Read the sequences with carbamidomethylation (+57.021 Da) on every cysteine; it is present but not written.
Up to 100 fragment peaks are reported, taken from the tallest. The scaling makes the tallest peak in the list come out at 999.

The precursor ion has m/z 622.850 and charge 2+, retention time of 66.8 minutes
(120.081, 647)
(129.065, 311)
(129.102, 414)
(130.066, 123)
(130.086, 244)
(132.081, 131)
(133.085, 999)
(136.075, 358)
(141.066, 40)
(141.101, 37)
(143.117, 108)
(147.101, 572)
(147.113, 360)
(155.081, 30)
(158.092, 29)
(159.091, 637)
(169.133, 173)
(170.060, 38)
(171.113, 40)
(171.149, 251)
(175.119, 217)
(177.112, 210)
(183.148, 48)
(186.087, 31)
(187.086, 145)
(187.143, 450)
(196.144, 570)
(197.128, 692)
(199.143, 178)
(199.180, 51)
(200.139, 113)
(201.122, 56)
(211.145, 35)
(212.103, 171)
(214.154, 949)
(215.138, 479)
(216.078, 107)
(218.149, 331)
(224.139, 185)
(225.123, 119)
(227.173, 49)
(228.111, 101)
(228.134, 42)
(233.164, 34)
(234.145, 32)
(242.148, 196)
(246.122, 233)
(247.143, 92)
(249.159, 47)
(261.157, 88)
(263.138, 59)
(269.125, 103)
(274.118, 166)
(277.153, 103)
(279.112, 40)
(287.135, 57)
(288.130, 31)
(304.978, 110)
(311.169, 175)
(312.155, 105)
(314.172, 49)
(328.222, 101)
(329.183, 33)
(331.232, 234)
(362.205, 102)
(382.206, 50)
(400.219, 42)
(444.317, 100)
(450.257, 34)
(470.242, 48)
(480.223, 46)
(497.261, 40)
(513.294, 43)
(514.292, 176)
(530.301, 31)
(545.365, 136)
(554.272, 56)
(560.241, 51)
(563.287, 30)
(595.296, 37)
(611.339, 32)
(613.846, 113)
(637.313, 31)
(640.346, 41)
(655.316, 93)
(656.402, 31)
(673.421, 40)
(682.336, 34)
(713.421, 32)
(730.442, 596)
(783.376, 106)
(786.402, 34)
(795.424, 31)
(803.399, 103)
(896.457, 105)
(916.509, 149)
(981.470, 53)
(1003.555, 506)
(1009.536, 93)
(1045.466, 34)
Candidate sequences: {"QISWGQTLLAK": "almost certain, 99%"}
Formula: C57H93N15O16
Calculated monoisotopic mass: 1243.6925 Da
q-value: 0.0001
Measured neutral mass: 1243.685 Da
Residues whose order the peaks leave open: Q1-I2
Interpreted peaks: 129.102 = y1-H2O, 130.086 = y1-NH3, 147.113 = y1, 159.091 = immonium W, 200.139 = y2-H2O, 201.122 = y2-NH3, 214.154 = a2, 218.149 = y2, 224.139 = b2-H2O, 225.123 = b2-NH3, 242.148 = b2, 269.125 = GQT-H2O internal, 287.135 = GQT internal, 311.169 = b3-H2O, 312.155 = b3-NH3, 328.222 = TLL internal, 329.183 = b3, 331.232 = y3, 400.219 = GQTL internal, 444.317 = y4, 450.257 = y8-NH3^2, 545.365 = y5, 554.272 = b5-H2O, 613.846 = precursor-H2O^2, 656.402 = y6-NH3, 673.421 = y6, 682.336 = b6-H2O, 713.421 = y7-NH3, 730.442 = y7, 783.376 = b7-H2O, 896.457 = b8-H2O, 916.509 = y8, 1003.555 = y9, 1009.536 = b9-H2O

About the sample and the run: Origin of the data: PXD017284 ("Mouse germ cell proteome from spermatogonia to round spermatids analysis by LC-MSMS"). The sample was sourced from Mus musculus. Conditions of this sample: material: male germ cells; fraction: fraction 5. Digestion was done with trypsin. The measurements used Q Exactive HF as the mass spectrometer and HCD for fragmentation.